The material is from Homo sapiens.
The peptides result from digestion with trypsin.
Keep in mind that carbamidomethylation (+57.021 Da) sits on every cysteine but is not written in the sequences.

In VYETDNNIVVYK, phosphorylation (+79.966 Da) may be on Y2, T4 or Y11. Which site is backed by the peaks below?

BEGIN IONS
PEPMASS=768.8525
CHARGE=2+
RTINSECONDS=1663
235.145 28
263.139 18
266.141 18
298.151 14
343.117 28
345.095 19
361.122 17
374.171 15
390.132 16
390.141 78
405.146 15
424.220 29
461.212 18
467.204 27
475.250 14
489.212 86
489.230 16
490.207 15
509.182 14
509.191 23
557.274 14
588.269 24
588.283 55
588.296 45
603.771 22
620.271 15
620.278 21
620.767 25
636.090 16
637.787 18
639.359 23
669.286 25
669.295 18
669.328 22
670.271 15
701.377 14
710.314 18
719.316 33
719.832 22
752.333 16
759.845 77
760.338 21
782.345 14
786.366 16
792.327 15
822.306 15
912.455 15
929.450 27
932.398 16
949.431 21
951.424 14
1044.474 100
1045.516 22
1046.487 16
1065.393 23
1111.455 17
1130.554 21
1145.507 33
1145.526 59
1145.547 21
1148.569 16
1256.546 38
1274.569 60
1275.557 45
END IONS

So it is Y11: VYETDNNIVVY(ph)K. The modification must be on Y11, not on T4, to fit y2 at 390.141, y3 at 489.212 and y8 at 1044.474. The assignment to Y11 agrees with y2 at 390.141, y3 at 489.212 and y8 at 1044.474, while the assignment to Y2 does not.

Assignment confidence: 99%
Identified fragments:
* 235.145 = a2
* 263.139 = b2
* 374.171 = b3-H2O
* 390.141 = y2
* 489.212 = y3
* 509.191 = internal-YETD
* 588.283 = y4
* 637.787 = y10^2+
* 701.377 = y5
* 710.314 = y11-H2O^2+
* 719.316 = y11^2+
* 759.845 = precursor-H2O^2+
* 760.338 = precursor-NH3^2+
* 929.450 = y7
* 932.398 = b8-NH3
* 949.431 = b8
* 1044.474 = y8
* 1130.554 = b10-NH3
* 1145.526 = y9
* 1256.546 = y10-H2O
* 1274.569 = y10